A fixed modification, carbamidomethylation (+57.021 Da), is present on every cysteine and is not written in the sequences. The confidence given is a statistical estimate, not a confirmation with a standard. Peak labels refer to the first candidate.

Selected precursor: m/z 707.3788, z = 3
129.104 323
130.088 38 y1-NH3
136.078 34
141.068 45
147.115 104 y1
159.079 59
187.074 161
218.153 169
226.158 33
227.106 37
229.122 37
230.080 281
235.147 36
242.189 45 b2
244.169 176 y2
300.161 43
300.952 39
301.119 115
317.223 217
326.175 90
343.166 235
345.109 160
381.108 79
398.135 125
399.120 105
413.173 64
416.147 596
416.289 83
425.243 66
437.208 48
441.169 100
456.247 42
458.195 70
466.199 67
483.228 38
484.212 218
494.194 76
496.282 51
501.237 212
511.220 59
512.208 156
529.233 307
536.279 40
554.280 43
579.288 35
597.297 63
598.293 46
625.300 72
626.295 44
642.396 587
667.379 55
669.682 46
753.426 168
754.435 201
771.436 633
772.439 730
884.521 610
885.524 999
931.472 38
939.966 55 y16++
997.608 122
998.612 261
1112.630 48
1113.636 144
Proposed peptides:
1. LKEINKMEEDGTFEVLPK, 60%
Measured neutral mass: 2119.115 Da

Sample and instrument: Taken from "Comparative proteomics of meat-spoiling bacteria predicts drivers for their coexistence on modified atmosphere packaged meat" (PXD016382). Enzyme used for proteolysis: trypsin. The instrument in this experiment was Q Exactive HF-X; ions were fragmented by HCD.